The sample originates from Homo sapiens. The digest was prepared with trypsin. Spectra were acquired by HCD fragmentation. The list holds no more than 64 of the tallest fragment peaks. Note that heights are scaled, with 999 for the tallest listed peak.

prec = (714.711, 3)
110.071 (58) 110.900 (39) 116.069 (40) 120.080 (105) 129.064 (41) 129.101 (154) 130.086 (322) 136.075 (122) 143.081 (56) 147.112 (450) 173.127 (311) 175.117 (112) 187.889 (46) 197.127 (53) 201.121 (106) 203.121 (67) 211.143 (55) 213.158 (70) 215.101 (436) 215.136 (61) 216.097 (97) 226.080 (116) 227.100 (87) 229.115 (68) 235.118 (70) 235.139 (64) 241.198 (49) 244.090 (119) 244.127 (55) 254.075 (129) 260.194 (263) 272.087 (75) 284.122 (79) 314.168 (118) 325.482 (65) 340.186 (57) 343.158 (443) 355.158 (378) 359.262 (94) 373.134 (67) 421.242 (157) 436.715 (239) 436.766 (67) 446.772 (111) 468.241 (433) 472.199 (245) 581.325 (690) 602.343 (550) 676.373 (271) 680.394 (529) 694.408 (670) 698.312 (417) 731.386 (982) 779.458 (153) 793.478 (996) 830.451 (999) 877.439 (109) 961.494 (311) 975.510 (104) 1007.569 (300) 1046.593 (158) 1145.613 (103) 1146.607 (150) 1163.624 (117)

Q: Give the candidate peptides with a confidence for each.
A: IPEQIIVVDSSMVENEVIK
ID confidence: 0.99

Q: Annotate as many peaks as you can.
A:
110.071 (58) [n/a] 110.900 (39) [n/a] 116.069 (40) [n/a] 120.080 (105) [n/a] 129.064 (41) [n/a] 129.101 (154) [y1-H2O] 130.086 (322) [y1-NH3] 136.075 (122) [n/a] 143.081 (56) [n/a] 147.112 (450) [y1] 173.127 (311) [n/a] 175.117 (112) [n/a] 187.889 (46) [n/a] 197.127 (53) [n/a] 201.121 (106) [internal-VE-CO] 203.121 (67) [n/a] 211.143 (55) [b2] 213.158 (70) [internal-IV] 215.101 (436) [internal-VD] 215.136 (61) [n/a] 216.097 (97) [internal-EN-CO] 226.080 (116) [internal-EN-H2O] 227.100 (87) [internal-PE] 229.115 (68) [internal-VE] 235.118 (70) [n/a] 235.139 (64) [n/a] 241.198 (49) [n/a] 244.090 (119) [internal-EN] 244.127 (55) [n/a] 254.075 (129) [n/a] 260.194 (263) [y2] 272.087 (75) [n/a] 284.122 (79) [n/a] 314.168 (118) [internal-VVD] 325.482 (65) [n/a] 340.186 (57) [b3] 343.158 (443) [internal-VEN] 355.158 (378) [internal-PEQ] 359.262 (94) [y3] 373.134 (67) [internal-ENE] 421.242 (157) [n/a] 436.715 (239) [n/a] 436.766 (67) [n/a] 446.772 (111) [n/a] 468.241 (433) [b4] 472.199 (245) [internal-VENE] 581.325 (690) [b5] 602.343 (550) [y5] 676.373 (271) [n/a] 680.394 (529) [internal-PEQIIV] 694.408 (670) [b6] 698.312 (417) [n/a] 731.386 (982) [y6] 779.458 (153) [n/a] 793.478 (996) [b7] 830.451 (999) [y7] 877.439 (109) [n/a] 961.494 (311) [y8] 975.510 (104) [n/a] 1007.569 (300) [b9] 1046.593 (158) [n/a] 1145.613 (103) [n/a] 1146.607 (150) [n/a] 1163.624 (117) [b11-H2O]

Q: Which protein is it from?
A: General transcription factor 3C polypeptide 1 (GTF3C1, Q12789), residues 1586 to 1604.

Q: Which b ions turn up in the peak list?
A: b2, b3, b4, b5, b6, b7 and b9.